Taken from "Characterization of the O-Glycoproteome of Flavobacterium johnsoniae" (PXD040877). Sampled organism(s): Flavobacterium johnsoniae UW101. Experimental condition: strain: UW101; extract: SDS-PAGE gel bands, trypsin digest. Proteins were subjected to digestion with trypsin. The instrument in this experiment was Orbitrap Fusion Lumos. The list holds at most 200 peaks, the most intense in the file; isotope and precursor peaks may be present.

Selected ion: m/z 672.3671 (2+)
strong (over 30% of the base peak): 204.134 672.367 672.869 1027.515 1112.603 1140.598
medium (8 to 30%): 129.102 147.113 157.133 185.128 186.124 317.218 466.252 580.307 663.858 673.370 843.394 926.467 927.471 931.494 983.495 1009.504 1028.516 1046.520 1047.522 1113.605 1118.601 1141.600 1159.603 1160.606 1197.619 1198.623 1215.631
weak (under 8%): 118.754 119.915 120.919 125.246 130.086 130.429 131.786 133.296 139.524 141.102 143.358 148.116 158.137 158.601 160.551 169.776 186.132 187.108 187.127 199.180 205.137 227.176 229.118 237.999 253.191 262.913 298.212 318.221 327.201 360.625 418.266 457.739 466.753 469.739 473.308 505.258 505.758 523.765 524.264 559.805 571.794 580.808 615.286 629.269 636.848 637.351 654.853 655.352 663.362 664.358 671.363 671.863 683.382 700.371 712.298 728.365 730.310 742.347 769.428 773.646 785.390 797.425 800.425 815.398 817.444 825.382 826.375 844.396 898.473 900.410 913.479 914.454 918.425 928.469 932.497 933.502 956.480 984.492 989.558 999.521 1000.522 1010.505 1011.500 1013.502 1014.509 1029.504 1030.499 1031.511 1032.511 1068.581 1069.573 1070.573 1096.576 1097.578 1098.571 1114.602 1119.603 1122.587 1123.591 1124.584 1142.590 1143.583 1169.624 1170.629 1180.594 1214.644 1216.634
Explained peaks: 129.102 is y1-H2O, 130.086 is y1-NH3, 147.113 is y1, 148.116 is y1 13C, 157.133 is a2, 158.137 is a2 13C, 185.128 is b2, 186.124 is y2-H2O, 186.132 is b2 13C, 187.108 is y2-NH3, 187.127 is y2-H2O 13C, 204.134 is y2, 205.137 is y2 13C, 229.118 is internal ID, 298.212 is b3, 317.218 is y3, 318.221 is y3 13C, 418.266 is y4, 457.739 is y8-NH3²⁺, 466.252 is y8²⁺, 466.753 is y8²⁺ 13C, 505.258 is b9-H2O²⁺, 505.758 is b9-H2O²⁺ 13C, 523.765 is y9²⁺, 524.264 is y9²⁺ 13C, 571.794 is y10-NH3²⁺, 580.307 is y10²⁺, 580.808 is y10²⁺ 13C, 636.848 is y11²⁺, 637.351 is y11²⁺ 13C, 663.362 is parent-H2O²⁺, 663.858 is parent-NH3²⁺, 664.358 is parent-NH3²⁺ 13C, 672.367 is parent²⁺, 672.869 is parent²⁺ 13C, 673.370 is parent²⁺ 13C2, 683.382 is b6, 769.428 is a7, 797.425 is b7, 800.425 is y7-NH3, 817.444 is y7, 898.473 is a8, 913.479 is y8-H2O, 926.467 is b8, 927.471 is b8 13C, 928.469 is b8 13C2, 931.494 is y8, 932.497 is y8 13C, 933.502 is y8 13C2, 999.521 is a9, 1000.522 is a9 13C, 1009.504 is b9-H2O, 1010.505 is b9-H2O 13C, 1011.500 is b9-H2O 13C2, 1027.515 is b9, 1028.516 is b9 13C, 1046.520 is y9, 1047.522 is y9 13C, 1112.603 is a10, 1113.605 is a10 13C, 1114.602 is a10 13C2, 1122.587 is b10-H2O, 1123.591 is b10-H2O 13C, 1140.598 is b10, 1141.600 is b10 13C, 1159.603 is y10, 1160.606 is y10 13C, 1169.624 is a11, 1170.629 is a11 13C, 1180.594 is b11-NH3, 1197.619 is b11, 1198.623 is b11 13C
Rank 1: ALIDNRNETIGK (99%)
Modifications: none | Chemical formula: C56H98N18O20 | Mass error: -0.6 ppm | Cleavages seen: 11 of 11 | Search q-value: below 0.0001 | Protein: Threonine--tRNA ligase (thrS, A5FP01)
Another precursor seems to contribute: LIESNTTIPTKK/2 at m/z 672.89, with 227.176 is b2, 473.308 is y4, 989.558 is y9, 1070.573 is b10, 1118.601 is y10